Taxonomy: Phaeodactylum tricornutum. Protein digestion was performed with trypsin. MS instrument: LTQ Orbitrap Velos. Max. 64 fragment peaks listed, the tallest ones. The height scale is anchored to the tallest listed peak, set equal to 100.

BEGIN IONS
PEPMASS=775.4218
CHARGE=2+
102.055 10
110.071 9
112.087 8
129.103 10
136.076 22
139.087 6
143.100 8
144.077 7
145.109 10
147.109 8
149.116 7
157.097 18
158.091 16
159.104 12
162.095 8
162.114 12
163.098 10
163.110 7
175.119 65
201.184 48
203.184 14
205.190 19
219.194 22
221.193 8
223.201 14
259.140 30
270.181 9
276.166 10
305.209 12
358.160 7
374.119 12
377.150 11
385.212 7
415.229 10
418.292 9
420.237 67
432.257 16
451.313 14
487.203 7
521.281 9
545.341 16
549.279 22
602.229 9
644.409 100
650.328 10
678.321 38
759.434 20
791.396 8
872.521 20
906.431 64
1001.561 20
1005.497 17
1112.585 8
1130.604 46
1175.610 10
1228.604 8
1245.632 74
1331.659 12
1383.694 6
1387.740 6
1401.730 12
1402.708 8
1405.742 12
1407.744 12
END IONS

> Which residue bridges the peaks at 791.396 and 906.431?
A residue mass of 115.027, that of aspartate (D), matches the observed gap of 115.035.

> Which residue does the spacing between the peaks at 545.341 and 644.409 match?
The gap is 99.068, which matches valine (V), residue mass 99.068.

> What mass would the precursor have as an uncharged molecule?
Result 1548.829 Da; calc: (m/z − 1.00728) × 2.

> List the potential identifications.
[iTRAQ8plex]-DEQ[Deamidated]IDVLGVTR
Chance of being right: 99%

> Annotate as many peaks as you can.
* 175.119 = y1
* 276.166 = y2
* 432.257 = y4
* 545.341 = y5
* 644.409 = y6
* 759.434 = y7
* 872.521 = y8
* 1001.561 = y9
* 1130.604 = y10
* 420.237 = b1
* 549.279 = b2
* 678.321 = b3
* 791.396 = b4
* 906.431 = b5
* 1005.497 = b6
* 1175.610 = b8
* 158.091 = y1-NH3
* 259.140 = y2-NH3
* 415.229 = y4-NH3
* 1112.585 = y10-H2O
* 521.281 = a2
* 650.328 = a3
* 129.103 = int GV-CO
* 157.097 = int GV
* 270.181 = int VLG
* 358.160 = int Q[Deamidated]ID
* 487.203 = int EQ[Deamidated]ID
* 102.055 = immonium E
* 112.087 = immonium R-NH3

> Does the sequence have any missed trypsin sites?
Missed cleavages: none.

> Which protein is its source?
60S ribosomal protein L3 (PHATR_13361, B5Y405), residues 212 to 222.